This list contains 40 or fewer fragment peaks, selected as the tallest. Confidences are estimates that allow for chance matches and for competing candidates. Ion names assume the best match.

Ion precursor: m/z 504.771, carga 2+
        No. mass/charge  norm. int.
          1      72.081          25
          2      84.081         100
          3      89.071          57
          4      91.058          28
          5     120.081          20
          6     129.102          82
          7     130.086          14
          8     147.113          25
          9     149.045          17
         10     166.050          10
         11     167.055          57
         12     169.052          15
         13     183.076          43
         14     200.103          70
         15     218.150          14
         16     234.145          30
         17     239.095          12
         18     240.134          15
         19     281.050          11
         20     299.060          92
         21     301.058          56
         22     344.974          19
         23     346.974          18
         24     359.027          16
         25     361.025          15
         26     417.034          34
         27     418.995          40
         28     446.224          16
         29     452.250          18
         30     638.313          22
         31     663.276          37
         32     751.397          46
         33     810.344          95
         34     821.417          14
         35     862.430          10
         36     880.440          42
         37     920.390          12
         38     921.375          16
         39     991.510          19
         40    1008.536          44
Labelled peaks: immonium K-17 at 84.081, immonium F at 120.081, y1-18 at 129.102, y1-17 at 130.086, y1 at 147.113, y2 at 218.150, b2-18 at 240.134, y4 at 452.250, y6 at 638.313, y7 at 751.397, b8 at 862.430, y8 at 880.440, prec at 1008.536
Interpretation: KEIADSFAK
Reliability: 99%
Modified residues: none | Chemical formula: C45H73N11O15 | Calculated monoisotopic mass: 1007.5288 Da | Intensity explained: 34% | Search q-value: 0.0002 | Protein: DUF1512 domain-containing protein (NVIE_007830, A0A060HP75) | Measured neutral mass: 1007.527 Da | Order taken from the database: A4-D5, S6-F7

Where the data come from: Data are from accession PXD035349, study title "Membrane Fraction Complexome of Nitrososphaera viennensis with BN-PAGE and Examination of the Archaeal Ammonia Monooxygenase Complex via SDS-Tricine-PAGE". Material from Nitrososphaera viennensis EN76 was analysed. Conditions of this sample: strain: EN76; material: membrane fraction; medium: freshwater medium with ammonium chloride and pyruvate; setting: continuous bioreactor culture; extract: n-dodecyl-beta-D-maltoside solubilised membrane proteins, gel bands. Protease used: trypsin. MS/MS acquired on Q Exactive HF. These are deconvoluted peaks, so an ion of higher charge, the precursor included, can appear at its 1+ m/z.